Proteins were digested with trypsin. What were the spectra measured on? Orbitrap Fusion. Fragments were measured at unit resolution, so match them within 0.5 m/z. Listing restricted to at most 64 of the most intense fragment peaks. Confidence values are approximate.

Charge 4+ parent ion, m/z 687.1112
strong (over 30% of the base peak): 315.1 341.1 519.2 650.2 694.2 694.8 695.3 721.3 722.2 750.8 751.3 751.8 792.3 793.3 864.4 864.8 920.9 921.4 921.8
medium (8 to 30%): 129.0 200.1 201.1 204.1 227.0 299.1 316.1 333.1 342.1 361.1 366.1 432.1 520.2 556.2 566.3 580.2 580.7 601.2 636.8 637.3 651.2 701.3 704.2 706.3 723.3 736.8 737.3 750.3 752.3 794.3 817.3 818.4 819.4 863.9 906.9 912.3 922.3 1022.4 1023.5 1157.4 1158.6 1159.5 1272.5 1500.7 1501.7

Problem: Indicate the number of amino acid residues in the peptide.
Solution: A total of 26 residues.

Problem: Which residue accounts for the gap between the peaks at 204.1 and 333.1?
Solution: A residue mass of 129.0, that of glutamate (E), matches the observed gap of 129.0.

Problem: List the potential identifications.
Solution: VAQQEKPGAIHIDLPENIAAMSVEGK (prob. 99%)

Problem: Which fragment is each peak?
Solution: y8 at 792.3, y7 at 721.3, b14^2 at 751.3, b13^2 at 694.2, b16^2 at 864.4, b17^2 at 920.9, y5 at 519.2, y8 13C at 793.3, y6 at 650.2, y7 13C at 722.2, y3-H2O at 315.1, y4 at 432.1, y3 at 333.1, y2 at 204.1, y14^2 at 737.3, b5 at 556.2, b11^2 at 580.2, b3 at 299.1, y6 13C at 651.2, b14 13C at 1501.7, b11 at 1159.5, b14 at 1500.7, y7-NH3 at 704.2, b10 or y20-H2O^2 at 1022.4, b12^2 or y18^3 at 636.8, b22^2 at 1157.4, y5 13C at 520.2, y7^2 at 361.1, y1-H2O at 129.0

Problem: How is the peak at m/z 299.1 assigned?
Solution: The peak at m/z 299.1 comes from b3, that is, the first 3 residues (VAQ), charge 1+.

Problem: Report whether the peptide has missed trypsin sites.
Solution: Zero.